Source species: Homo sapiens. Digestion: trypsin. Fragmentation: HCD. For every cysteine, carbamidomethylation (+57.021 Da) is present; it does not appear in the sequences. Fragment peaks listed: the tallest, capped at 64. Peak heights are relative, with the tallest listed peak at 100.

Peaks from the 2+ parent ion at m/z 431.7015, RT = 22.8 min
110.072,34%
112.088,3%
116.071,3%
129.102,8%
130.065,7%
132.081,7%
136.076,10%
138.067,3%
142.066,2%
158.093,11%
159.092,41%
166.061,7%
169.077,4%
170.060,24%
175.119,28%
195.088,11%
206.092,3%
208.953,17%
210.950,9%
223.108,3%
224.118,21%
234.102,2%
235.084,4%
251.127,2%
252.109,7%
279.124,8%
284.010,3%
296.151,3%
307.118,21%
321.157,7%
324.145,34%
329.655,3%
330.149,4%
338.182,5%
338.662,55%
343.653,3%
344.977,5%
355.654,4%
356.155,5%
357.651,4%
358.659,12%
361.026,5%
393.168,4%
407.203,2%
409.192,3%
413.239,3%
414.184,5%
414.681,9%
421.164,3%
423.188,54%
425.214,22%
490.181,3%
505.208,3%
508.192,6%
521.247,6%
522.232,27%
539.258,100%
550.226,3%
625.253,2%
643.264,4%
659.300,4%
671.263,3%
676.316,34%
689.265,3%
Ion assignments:
- y4, 539.258
- y5^2, 338.662
- precursor-NH3^2, 423.188
- imm(W), 159.092
- y5, 676.316
- imm(H), 110.072
- b2, 324.145
- y1, 175.119
- y4-NH3, 522.232
- y3, 425.214
- y1-NH3, 158.093
- imm(Y), 136.076
- internal HN, 252.109
- y2-NH3, 321.157
- b4-NH3, 508.192
- y4-H2O, 521.247
- y2, 338.182
- y5-NH3^2, 330.149
- a2, 296.151
- b3-NH3, 421.164
- y5-H2O^2, 329.655
- b5-NH3, 671.263
- imm(R-NH3), 112.088
- y3-H2O, 407.203
Peptide candidates:
1. WHNSYR (99%)
Calculated monoisotopic mass: 861.3882 Da; Error: +0.3 ppm; Explained intensity: 66%; Backbone bonds with an ion: 5 of 5; Source protein: Interleukin-4 receptor subunit alpha (IL4R, P24394); Residues: 221-226; Taxon: Homo sapiens; Neutral mass: 861.388 Da